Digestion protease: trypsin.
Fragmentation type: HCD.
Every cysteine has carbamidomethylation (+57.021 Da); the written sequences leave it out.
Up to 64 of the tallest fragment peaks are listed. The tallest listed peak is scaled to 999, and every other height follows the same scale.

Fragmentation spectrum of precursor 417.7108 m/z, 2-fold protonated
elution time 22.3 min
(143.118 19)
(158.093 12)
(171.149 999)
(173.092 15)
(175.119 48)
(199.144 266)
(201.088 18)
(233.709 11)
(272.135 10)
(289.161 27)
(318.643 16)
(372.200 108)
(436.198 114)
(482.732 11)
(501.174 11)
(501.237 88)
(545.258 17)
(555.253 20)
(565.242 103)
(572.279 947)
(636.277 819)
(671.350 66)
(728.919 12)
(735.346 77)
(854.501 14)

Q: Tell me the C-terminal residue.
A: R = arginine.

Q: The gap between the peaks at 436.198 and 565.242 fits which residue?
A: The spacing comes out at 129.044. That corresponds to glutamate (E), residue mass 129.043.

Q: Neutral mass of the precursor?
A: Mass (neutral) 833.407 Da, computed as (m/z − 1.00728) × 2.

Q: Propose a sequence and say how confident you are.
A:
- VVAEM[Oxidation]NR [99%]

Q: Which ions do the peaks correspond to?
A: a(2) 171.15, y(5)-CH4SO 572.28, y(5) 636.28, b(2) 199.14, y(3) 436.20, y(3)-CH4SO 372.20, y(4) 565.24, y(6) 735.35, y(6)-CH4SO 671.35, y(1) 175.12, y(2) 289.16, internal AE 201.09, y(5)^2 318.64, internal AE-CO 173.09, y(1)-NH3 158.09, y(2)-NH3 272.14

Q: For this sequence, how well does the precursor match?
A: The error is +0.6 ppm, given a calculated m/z of 417.7105.